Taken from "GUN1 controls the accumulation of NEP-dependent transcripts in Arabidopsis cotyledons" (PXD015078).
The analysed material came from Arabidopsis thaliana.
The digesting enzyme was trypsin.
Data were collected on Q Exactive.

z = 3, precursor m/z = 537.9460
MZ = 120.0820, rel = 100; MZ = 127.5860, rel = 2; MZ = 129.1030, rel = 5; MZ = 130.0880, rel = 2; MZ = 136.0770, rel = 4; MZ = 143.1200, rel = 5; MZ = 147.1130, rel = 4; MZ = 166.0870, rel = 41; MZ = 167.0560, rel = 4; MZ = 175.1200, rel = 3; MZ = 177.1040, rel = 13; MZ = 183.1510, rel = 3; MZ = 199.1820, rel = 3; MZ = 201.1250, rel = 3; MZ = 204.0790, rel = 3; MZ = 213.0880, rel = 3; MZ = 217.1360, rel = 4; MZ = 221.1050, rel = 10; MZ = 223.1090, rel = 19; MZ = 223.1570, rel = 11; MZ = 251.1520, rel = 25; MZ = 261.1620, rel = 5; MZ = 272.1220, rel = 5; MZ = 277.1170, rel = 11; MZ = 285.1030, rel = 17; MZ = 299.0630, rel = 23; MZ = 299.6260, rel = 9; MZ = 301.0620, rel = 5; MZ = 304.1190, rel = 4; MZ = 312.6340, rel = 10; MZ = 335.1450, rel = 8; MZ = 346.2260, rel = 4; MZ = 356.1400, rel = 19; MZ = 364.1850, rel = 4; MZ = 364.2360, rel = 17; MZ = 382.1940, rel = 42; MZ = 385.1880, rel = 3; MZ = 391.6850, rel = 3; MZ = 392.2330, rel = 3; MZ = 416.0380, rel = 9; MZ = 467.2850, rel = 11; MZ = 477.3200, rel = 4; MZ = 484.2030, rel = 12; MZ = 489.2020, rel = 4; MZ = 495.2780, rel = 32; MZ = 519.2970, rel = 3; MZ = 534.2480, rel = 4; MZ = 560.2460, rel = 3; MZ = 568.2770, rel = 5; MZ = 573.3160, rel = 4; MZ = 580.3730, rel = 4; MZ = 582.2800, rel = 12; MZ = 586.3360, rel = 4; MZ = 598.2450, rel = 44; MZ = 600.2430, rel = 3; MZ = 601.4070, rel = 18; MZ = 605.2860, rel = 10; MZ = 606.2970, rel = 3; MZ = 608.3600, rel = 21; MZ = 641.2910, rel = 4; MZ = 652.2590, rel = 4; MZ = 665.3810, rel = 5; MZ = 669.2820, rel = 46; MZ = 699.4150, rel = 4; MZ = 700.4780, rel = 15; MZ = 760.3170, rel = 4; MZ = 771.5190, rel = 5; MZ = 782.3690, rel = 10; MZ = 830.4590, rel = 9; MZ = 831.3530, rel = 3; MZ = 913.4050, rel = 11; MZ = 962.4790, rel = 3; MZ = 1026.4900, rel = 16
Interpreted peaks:
m/z 120.0820: imm. F
m/z 166.0870: y1
m/z 221.1050: b2-CH4SO
m/z 223.1090: y2
m/z 223.1570: internal LH-CO
m/z 251.1520: internal LH
m/z 285.1030: b2
m/z 299.6260: b5^2
m/z 335.1450: b6^2
m/z 356.1400: b3
m/z 364.2360: internal LHL
m/z 382.1940: internal MLH
m/z 385.1880: internal AQNA
m/z 391.6850: b7^2
m/z 477.3200: internal LHLL
m/z 484.2030: b4
m/z 495.2780: internal IMLH
m/z 534.2480: b5-CH4SO
m/z 582.2800: b10^2
m/z 586.3360: y5
m/z 598.2450: b5
m/z 605.2860: b6-CH4SO
m/z 652.2590: b6-NH3
m/z 669.2820: b6
m/z 699.4150: y6
m/z 782.3690: b7
m/z 830.4590: y7
m/z 913.4050: b8
m/z 1026.4900: b9
Candidate sequences:
* M[+15.9949]HAQNAIMLHLLGF: 99%
Calculated monoisotopic mass: 1610.8061 Da
Explained intensity: 68%
Precursor neutral mass: 1610.816 Da